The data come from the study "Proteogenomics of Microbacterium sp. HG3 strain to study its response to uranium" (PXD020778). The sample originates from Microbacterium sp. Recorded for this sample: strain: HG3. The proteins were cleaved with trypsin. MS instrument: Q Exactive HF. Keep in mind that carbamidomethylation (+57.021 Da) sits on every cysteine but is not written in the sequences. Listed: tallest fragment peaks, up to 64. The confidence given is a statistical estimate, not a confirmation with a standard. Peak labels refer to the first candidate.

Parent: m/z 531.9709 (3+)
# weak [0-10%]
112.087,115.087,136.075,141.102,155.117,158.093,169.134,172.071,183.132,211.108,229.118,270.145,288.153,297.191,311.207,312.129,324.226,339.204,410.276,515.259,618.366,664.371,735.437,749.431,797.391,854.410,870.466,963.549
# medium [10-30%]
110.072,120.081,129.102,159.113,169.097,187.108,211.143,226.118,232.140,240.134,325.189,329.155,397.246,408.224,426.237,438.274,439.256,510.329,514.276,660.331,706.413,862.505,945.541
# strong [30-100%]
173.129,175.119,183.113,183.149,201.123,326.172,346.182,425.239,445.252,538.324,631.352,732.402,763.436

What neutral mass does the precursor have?
With 1.00728 as the proton mass, (m/z − 1.00728) × 3 = 1592.891 Da.

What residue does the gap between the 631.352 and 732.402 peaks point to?
The spacing of 101.050 matches threonine (T), whose residue mass is 101.048.

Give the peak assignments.
175.119 y1, 232.140 y2, 346.182 y3, 445.252 y4, 631.352 y6, 732.402 y7, 211.143 b2, 324.226 b3, 439.256 b4, 538.324 b5, 706.413 b7, 763.436 b8, 862.505 b9, 963.549 b10, 158.093 y1-NH3, 329.155 y3-NH3, 514.276 y5-H2O, 515.259 y5-NH3, 945.541 b10-H2O, 183.149 a2, 510.329 a5, 735.437 a8, 141.102 int(PA-CO), 159.113 int(VS-CO), 169.097 int(PA), 172.071 int(NG), 173.129 int(VT-CO), 183.113 int(VT-H2O), 187.108 int(VS), 201.123 int(VT), 226.118 int(PAG), 229.118 int(ID), 270.145 int(TVS-H2O), 288.153 int(TVS), 325.189 int(VPAG), 326.172 int(PID), 425.239 int(PIDV), 426.237 int(PAGVT), 112.087 immonium R-NH3

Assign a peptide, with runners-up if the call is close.
LPIDVPAGVTVSVNGR [99%]